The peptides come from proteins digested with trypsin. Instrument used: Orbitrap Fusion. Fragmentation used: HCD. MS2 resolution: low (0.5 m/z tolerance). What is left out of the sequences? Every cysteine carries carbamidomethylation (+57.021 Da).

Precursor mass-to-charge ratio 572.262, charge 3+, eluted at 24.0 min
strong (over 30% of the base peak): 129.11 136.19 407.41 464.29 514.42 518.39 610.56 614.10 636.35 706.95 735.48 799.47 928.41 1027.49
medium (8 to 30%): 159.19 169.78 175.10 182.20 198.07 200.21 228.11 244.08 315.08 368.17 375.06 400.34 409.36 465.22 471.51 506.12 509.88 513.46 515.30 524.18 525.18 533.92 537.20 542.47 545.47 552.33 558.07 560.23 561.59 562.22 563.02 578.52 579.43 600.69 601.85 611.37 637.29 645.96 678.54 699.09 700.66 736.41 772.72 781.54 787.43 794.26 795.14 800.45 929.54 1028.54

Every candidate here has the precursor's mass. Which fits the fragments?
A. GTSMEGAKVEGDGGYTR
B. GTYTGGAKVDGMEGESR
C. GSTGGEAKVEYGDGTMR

GSTGGEAKVEYGDGTMR, listed as C.

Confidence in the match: high, 99%
Labelled peaks:
175.10 y1 +R
407.41 y3 +TM
464.29 y4 +G
636.35 y6 +GD
799.47 y7 +Y
400.34 y7^2+
928.41 y8 +E
1027.49 y9 +V
514.42 y9^2+
578.52 y10^2+ +K
614.10 y11^2+ +A
678.54 y12^2+ +E
706.95 y13^2+ +G
735.48 y14^2+ +G
560.23 b7
787.43 b9 +KV
228.11 b3-H2O
645.96 b14-H2O^2+
136.19 Y immonium
465.22 y4 13C
637.29 y6 13C
800.45 y7 13C
929.54 y8 13C
1028.54 y9 13C